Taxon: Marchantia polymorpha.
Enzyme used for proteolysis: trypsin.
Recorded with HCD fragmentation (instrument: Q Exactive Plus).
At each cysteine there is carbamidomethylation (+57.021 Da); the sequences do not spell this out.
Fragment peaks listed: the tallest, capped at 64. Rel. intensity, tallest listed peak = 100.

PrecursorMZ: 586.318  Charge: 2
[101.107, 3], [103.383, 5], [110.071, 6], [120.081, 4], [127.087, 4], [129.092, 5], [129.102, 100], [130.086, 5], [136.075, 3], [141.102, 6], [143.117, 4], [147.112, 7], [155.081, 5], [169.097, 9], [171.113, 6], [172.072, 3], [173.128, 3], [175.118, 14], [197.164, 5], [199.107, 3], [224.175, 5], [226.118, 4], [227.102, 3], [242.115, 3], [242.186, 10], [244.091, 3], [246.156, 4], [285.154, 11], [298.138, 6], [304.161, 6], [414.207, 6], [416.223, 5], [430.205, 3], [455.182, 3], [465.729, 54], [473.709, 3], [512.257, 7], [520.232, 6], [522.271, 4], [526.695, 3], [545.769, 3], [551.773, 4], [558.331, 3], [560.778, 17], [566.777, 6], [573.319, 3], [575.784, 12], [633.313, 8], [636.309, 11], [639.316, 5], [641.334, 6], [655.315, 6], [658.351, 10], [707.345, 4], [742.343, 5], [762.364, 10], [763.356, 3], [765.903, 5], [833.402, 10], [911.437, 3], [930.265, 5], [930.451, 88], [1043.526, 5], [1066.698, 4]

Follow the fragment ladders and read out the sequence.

The precursor sits at m/z 586.318 with charge 2+, so the neutral mass is 1170.621 Da.

Start at 19.018 (water plus a proton) and follow the y series from the C-terminus:
y1 175.118: +156.100 = R
y2 304.161: +129.043 = E
y4 520.232: +216.071 = a gap that may be D + T, or E + S (this step gives no order)
y5 633.313: +113.081 = L/I
y6 762.364: +129.051 = E
y7 833.402: +71.038 = A
y8 930.451: +97.049 = P
y9 1043.526: +113.075 = L/I
Delta mass, final y ion to intact peptide (MH+): 128.10 = K

Putting the steps together: KLPAEL<gap 216.071>ER. This is not a full sequence. Leu and Ile weigh the same, so both are written L.

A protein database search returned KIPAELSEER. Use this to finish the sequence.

216.071 = SE (calculated 216.075)
The whole peptide comes to 1170.624 Da, against 1170.621 measured.

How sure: confident, 99%
Assigned peaks: a1 at 101.107, y1 at 175.118, b2-H2O at 224.175, b2 at 242.186, internal PAE at 298.138, y2 at 304.161, y8²⁺ at 465.729, y4 at 520.232, y9²⁺ at 522.271, y5 at 633.313, y6 at 762.364, y7 at 833.402, y8 at 930.451, y9 at 1043.526